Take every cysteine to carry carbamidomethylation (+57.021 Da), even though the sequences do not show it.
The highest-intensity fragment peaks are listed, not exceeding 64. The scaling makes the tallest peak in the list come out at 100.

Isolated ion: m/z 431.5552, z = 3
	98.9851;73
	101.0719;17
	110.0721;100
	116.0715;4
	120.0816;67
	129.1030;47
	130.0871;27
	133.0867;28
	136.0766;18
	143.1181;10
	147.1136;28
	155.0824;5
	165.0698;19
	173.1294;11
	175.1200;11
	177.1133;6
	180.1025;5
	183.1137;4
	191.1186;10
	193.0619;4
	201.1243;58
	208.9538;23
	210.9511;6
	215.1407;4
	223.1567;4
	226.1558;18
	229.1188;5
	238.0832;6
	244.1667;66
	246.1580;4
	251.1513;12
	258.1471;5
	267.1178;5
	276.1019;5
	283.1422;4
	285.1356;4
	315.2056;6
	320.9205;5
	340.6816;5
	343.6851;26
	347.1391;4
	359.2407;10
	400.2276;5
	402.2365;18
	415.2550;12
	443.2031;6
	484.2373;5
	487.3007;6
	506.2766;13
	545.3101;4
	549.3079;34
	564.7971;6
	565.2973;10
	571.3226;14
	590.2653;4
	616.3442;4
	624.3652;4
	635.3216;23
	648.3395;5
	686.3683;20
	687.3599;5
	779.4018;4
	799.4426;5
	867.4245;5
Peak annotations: 147.11 (y1 +K); 244.17 (y2 +P); 315.21 (y3 +A); 402.24 (y4 +S); 549.31 (y5 +F); 686.37 (y6 +H); 343.69 (y6++); 799.44 (y7 +L); 400.23 (y7++); 276.10 (b2 +M(+15.99)Q); 347.14 (b3 +A); 129.10 (y1-H2O); 130.09 (y1-NH3); 226.16 (y2-H2O); 564.80 (y10-NH3++); 283.14 (b3-CH4SO); 590.27 (b5-NH3); 223.16 (internal LH-CO); 251.15 (internal LH); 285.14 (internal HF); 443.20 (internal HFSA); 101.07 (Imm-Q); 110.07 (Imm-H); 120.08 (Imm-F)
Best match: M(+15.99)QAFLHFSAPK (99%)
Formula: C60H89N15O15S | Error: +4.2 ppm | Bond coverage: 9 of 10 | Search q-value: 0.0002 | Order not shown by the fragments: M1-Q2

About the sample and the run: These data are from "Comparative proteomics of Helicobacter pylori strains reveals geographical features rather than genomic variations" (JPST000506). Experimental condition: organism: Helicobacter pylori. Protein cleavage by trypsin.